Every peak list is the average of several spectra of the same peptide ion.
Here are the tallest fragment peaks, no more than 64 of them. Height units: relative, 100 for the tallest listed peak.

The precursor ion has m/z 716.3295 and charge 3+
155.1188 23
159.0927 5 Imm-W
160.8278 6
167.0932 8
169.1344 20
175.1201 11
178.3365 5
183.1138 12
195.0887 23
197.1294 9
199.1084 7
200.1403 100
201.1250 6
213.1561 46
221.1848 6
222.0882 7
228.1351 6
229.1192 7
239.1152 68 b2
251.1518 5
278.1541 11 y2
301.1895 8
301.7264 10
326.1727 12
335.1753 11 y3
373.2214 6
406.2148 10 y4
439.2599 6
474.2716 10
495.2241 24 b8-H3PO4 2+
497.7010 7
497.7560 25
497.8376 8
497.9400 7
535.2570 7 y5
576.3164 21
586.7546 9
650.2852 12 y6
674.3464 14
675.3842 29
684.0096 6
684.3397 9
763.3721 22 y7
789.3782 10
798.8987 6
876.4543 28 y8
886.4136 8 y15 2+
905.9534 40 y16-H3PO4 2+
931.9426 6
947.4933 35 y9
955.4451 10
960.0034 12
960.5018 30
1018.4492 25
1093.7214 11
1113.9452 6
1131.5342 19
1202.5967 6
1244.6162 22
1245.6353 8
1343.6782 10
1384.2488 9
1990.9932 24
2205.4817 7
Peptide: THHSRDS[Phospho]WLALLDEAGMK [0.65]; else THHS[Phospho]RDSWLALLDEAGMK [0.30]
From protein: Ribosomal RNA small subunit methyltransferase B (rsmB, P36929)
Protein positions: 181-198

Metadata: The material is from Escherichia coli. Method used for fragmentation: HCD.